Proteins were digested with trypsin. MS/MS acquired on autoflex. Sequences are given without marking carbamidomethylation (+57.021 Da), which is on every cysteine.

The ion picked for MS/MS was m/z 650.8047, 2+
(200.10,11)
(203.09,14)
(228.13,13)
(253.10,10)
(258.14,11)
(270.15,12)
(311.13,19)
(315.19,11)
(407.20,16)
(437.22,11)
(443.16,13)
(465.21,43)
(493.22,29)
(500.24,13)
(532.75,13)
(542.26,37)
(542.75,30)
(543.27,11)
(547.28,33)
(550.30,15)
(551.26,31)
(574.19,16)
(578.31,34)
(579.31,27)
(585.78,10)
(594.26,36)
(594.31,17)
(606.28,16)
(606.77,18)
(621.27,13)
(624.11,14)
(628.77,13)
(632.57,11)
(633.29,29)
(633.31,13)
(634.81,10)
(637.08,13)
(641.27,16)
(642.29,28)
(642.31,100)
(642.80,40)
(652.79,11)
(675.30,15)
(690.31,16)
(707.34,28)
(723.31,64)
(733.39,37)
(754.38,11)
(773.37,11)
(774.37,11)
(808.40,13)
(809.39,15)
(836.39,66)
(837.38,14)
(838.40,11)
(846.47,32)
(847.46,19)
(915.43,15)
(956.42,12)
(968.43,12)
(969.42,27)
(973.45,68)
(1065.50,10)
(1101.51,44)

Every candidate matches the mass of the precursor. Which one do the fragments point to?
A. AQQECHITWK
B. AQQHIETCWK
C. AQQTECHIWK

Select B (AQQHIETCWK). Tally of matched b and y ions: 5 for A, 13 for B and 5 for C.

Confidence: 99%
Fragment matches: 493.22 (y(3)+), 594.26 (y(4)+), 723.31 (y(5)+), 836.39 (y(6)+), 973.45 (y(7)+), 1101.51 (y(8)+), 551.26 (y(8)++), 200.10 (b(2)+), 465.21 (b(4)+), 578.31 (b(5)+), 707.34 (b(6)+), 808.40 (b(7)+), 968.43 (b(8)+), 956.42 (y(7)-NH3+), 542.26 (y(8)-H2O++), 542.75 (y(8)-NH3++), 606.28 (y(9)-H2O++), 606.77 (y(9)-NH3++), 311.13 (b(3)-NH3+), 690.31 (b(6)-NH3+), 437.22 (a(4)+), 550.30 (a(5)+), 642.29 (precursor-NH3++), 642.80 (precursor-NH3++ isotope)